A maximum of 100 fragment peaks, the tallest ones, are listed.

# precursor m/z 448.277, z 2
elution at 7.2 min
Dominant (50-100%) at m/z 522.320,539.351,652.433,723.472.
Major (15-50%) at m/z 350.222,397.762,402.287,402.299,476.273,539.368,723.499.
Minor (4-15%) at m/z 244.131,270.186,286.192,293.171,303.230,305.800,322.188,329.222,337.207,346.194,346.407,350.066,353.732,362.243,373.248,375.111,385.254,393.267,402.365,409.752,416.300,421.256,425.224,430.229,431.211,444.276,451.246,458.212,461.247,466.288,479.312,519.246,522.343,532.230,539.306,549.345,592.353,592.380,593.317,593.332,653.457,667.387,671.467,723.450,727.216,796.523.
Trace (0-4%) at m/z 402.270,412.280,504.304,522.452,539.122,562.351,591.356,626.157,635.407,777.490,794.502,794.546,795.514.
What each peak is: y3 +VKR = 402.287 | y4 +H = 539.351 | y5 +I = 652.433 | y6 +A = 723.472 | y6^2+ = 362.243 | y7 +A = 794.502 | y7^2+ = 397.762 | b3 +TAA = 244.131 | y2-NH3 = 286.192 | y3-NH3 = 385.254 | y4-NH3 = 522.320 | y5-NH3 = 635.407 | y6-NH3^2+ = 353.732 | y7-NH3 = 777.490 | b5-H2O = 476.273 | AIH internal = 322.188 | IHV internal = 350.222
Possible sequences:
1) TAAIHVKR	secure
PTMs: none | Calculated mass: 894.5399 Da | Share of listed intensity explained: 51% | Cleavages seen: 5 of 7 | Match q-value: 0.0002 | Residues the ladder does not order: V6-R8

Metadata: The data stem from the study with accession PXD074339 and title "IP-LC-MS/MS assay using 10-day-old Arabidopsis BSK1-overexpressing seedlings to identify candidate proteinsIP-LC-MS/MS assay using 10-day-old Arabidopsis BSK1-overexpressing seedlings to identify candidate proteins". Origin (species): Arabidopsis thaliana. Experimental condition: material: seedlings; time: 10 days; extract: anti-GFP immunoprecipitation. Enzymatic digestion was performed using trypsin. Instrument: timsTOF Pro (fragmentation by CID).